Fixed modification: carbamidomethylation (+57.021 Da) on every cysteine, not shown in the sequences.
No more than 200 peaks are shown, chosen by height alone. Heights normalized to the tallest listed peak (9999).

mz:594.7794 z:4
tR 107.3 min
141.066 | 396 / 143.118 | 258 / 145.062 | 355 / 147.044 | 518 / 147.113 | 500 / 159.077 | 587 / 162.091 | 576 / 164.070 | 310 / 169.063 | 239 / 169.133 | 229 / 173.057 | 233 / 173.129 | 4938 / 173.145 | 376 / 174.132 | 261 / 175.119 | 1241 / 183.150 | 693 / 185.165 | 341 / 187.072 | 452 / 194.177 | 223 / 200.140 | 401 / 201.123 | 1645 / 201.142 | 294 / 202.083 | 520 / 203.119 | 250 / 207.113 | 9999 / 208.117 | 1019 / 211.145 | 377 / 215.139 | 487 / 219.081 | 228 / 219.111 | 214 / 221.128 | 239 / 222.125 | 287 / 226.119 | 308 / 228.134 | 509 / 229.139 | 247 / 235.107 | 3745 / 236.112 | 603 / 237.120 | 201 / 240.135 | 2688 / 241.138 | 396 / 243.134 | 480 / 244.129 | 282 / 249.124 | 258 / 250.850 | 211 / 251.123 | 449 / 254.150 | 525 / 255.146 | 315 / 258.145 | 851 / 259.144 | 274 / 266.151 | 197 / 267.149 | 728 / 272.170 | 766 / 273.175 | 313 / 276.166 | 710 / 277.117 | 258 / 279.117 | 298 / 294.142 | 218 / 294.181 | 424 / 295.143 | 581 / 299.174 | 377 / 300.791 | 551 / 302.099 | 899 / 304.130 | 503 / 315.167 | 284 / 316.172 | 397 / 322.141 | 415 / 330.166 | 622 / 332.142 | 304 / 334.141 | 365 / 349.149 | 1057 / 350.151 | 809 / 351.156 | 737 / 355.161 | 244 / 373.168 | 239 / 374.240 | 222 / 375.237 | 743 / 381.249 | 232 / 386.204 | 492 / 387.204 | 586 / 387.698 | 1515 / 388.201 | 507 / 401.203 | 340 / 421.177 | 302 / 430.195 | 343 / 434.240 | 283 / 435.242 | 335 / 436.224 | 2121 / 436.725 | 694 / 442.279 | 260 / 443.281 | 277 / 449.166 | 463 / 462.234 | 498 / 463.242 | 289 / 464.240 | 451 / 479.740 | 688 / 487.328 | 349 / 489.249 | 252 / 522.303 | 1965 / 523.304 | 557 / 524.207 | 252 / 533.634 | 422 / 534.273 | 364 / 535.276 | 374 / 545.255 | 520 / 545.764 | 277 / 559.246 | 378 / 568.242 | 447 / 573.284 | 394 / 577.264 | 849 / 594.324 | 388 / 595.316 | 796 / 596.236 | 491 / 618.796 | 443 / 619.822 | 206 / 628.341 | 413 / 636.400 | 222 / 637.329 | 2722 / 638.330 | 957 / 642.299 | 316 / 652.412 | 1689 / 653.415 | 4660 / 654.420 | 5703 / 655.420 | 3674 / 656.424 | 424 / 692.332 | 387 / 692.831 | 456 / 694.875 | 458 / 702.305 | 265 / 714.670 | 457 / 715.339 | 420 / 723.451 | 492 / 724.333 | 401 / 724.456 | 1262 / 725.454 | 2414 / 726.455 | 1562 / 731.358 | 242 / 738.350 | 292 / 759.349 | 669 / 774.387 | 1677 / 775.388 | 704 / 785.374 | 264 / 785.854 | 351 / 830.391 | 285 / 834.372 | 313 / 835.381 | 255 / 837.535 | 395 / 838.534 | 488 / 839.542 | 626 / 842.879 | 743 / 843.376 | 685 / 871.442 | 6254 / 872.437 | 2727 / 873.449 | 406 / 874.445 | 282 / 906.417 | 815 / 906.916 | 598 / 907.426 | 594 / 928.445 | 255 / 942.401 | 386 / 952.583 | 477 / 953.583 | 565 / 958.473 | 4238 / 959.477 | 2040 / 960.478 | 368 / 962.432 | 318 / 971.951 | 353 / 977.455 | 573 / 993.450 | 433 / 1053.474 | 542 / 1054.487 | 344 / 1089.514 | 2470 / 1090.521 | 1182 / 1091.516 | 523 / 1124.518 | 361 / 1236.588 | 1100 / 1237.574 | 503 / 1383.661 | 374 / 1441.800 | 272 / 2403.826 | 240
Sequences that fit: {"YASIEKN[Deamidated]GEFFMSPHDFVTR": "80%", "other": "20%"}
Measured neutral mass: 2375.088 Da
Marked peaks: 141.066 [AS-H2O internal] | 145.062 [N[Deamidated]G-CO internal] | 159.077 [AS internal] | 173.057 [N[Deamidated]G internal] | 173.129 [SI-CO internal] | 174.132 [SI-CO internal iso1] | 175.119 [y1] | 187.072 [GE internal] | 201.123 [SI internal] | 207.113 [a2] | 208.117 [a2 iso1] | 215.139 [IE-CO internal] | 219.081 [MS internal] | 235.107 [b2] | 236.112 [b2 iso1] | 240.135 [EK-H2O internal] | 241.138 [EK-H2O internal iso1] | 243.134 [IE internal] | 244.129 [KN[Deamidated] internal] | 249.124 [EF-CO internal] | 251.123 [FM-CO internal] | 258.145 [EK internal] | 259.144 [y2-NH3] | 267.149 [FF-CO internal] | 276.166 [y2] | 277.117 [EF internal] | 279.117 [FM internal] | 294.142 [a3] | 295.143 [FF internal] | 302.099 [N[Deamidated]GE internal] | 304.130 [b3-H2O] | 322.141 [b3] | 330.166 [SIE internal] | 334.141 [GEF internal] | 355.161 [EKN[Deamidated]-H2O internal] | 373.168 [EKN[Deamidated] internal] | 375.237 [y3] | 387.698 [y6++] | 388.201 [y6++ iso1] | 401.203 [ASIE internal] | 430.195 [EKN[Deamidated]G internal] | 436.224 [y7++] | 436.725 [y7++ iso1] | 449.166 [N[Deamidated]GEF internal] | 479.740 [y8++] | 522.303 [y4] | 523.304 [y4 iso1] | 545.255 [y9++] | 618.796 [y10++] | 637.329 [y5] | 638.330 [y5 iso1] | 692.332 [y11++] | 692.831 [y11++ iso1] | 714.670 [y18+++] | 738.350 [y19+++] | 774.387 [y6] | 775.388 [y6 iso1] | 842.879 [y14++] | 843.376 [y14++ iso1] | 871.442 [y7] | 958.473 [y8] | 959.477 [y8 iso1] | 960.478 [y8 iso2] | 962.432 [y16-H2O++] | 993.450 [b9] | 1089.514 [y9] | 1090.521 [y9 iso1] | 1091.516 [y9 iso2] | 1236.588 [y10] | 1383.661 [y11]

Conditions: Sampled organism(s): Rattus norvegicus. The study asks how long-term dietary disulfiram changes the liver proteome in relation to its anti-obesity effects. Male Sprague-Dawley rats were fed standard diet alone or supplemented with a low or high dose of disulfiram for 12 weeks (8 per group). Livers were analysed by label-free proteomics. Sample details: strain: Sprague-Dawley; material: liver; treatment: none (standard diet alone); dose: 0 mg/kg body weight; medium: standard diet; time: 12 weeks. The protease here was trypsin. Fragmentation was carried out by HCD, with Q Exactive as the instrument.